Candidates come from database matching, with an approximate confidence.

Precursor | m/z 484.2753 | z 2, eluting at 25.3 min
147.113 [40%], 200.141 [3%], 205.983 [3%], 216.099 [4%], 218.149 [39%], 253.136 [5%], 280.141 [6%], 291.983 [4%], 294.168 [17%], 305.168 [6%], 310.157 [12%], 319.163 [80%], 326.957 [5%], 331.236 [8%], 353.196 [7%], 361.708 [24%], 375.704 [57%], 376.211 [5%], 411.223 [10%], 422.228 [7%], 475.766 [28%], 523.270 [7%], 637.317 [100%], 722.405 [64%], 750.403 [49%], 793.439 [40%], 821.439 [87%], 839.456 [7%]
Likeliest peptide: RHQTNLAK (99%)
PTMs: none; Backbone bonds with an ion: 6 of 7; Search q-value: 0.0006; Observed mass: 966.536 Da
Fragment matches:
147.113 [40%] (y1), 200.141 [3%] (y2-H2O), 205.983 [3%] (n/a), 216.099 [4%] (int. TN), 218.149 [39%] (y2), 253.136 [5%] (b4-H2O(2+)), 280.141 [6%] (n/a), 291.983 [4%] (n/a), 294.168 [17%] (b2), 305.168 [6%] (n/a), 310.157 [12%] (b5-H2O(2+)), 319.163 [80%] (b5(2+)), 326.957 [5%] (n/a), 331.236 [8%] (y3), 353.196 [7%] (n/a), 361.708 [24%] (n/a), 375.704 [57%] (b6(2+)), 376.211 [5%] (n/a), 411.223 [10%] (b7(2+)), 422.228 [7%] (b3), 475.766 [28%] (precursor-NH3(2+)), 523.270 [7%] (b4), 637.317 [100%] (b5), 722.405 [64%] (a6), 750.403 [49%] (b6), 793.439 [40%] (y7-H2O), 821.439 [87%] (b7), 839.456 [7%] (n/a)

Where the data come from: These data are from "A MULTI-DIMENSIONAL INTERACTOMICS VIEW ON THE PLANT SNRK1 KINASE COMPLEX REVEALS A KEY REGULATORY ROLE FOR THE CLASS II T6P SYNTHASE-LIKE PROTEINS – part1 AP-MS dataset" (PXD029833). The biological material was derived from Arabidopsis thaliana. The enzyme used for digestion was trypsin.